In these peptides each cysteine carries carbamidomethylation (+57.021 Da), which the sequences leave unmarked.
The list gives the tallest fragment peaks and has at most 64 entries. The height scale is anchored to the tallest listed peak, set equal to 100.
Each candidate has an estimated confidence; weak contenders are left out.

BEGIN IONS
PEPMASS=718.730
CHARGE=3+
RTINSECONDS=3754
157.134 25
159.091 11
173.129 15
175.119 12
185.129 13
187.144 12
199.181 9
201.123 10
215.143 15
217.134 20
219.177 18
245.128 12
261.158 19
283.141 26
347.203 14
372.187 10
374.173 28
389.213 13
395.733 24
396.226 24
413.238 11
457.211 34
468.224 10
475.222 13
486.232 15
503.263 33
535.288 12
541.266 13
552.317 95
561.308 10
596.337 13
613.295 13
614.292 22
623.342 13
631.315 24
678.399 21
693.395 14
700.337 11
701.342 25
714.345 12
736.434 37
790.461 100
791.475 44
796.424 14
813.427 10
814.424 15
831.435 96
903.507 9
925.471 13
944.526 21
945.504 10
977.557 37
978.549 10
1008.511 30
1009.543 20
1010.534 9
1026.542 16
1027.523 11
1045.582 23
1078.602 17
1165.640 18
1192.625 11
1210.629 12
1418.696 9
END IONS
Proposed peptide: ALPGQLK(+27.99)PFETLLSQNQGGK [uncertain, 40%]
What each peak is: 157.134 a2 | 185.129 b2 | 261.158 y3 | 283.141 int PGQ | 372.187 y4-NH3 | 374.173 int PFE | 389.213 y4 | 396.226 int LPGQ | 475.222 int PFET | 486.232 y5-NH3 | 503.263 y5 | 552.317 int PGQLK(+27.99) | 614.292 y6-NH3 | 631.315 y6 | 700.337 y7-H2O | 701.342 y13-NH3^2 | 736.434 b7 | 813.427 y8-H2O | 831.435 y8 | 944.526 y9 | 1045.582 y10 | 1192.625 b11-H2O | 1210.629 b11

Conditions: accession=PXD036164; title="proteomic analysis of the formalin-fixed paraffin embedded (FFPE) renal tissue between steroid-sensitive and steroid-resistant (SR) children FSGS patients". The sample was prepared from Homo sapiens. Sample details: material: kidney biopsy, formalin-fixed paraffin-embedded; clinical group: focal segmental glomerulosclerosis (children). Protease for the digest: trypsin. These are HCD spectra acquired on Q Exactive HF.